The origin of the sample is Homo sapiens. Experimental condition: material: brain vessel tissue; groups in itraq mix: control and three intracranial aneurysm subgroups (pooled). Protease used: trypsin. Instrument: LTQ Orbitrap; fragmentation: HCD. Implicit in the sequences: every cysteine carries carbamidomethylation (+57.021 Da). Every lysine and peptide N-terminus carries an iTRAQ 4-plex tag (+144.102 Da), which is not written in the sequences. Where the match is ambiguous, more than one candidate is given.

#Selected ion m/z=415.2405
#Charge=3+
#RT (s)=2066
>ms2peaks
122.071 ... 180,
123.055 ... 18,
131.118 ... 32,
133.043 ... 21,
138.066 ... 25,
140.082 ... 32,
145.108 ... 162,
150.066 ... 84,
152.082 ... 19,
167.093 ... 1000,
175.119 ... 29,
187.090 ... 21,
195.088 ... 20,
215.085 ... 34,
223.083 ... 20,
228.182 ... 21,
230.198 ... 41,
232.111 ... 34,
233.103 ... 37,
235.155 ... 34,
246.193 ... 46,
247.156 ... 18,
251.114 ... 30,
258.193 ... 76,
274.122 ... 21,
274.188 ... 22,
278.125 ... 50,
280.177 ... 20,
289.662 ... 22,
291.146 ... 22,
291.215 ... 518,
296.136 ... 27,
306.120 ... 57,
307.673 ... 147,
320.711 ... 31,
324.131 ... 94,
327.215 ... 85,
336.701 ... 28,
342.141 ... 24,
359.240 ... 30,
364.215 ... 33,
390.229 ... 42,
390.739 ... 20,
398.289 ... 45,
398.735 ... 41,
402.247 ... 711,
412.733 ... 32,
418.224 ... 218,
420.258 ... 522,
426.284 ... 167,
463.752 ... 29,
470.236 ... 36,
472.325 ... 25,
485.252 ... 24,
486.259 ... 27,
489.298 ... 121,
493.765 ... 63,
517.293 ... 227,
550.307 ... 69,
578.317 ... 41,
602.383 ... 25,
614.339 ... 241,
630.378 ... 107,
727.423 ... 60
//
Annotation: 175.119: y1 +R; 614.339: y5; 307.673: y5++; 364.215: y6++ +L; 517.293: b3 +CVL; 630.378: b4 +L; 489.298: a3; 602.383: a4; 133.043: immonium C(cam); 145.108: intact tag
Candidate: CVLLPRDAR 80%
Observed mass: 1242.700 Da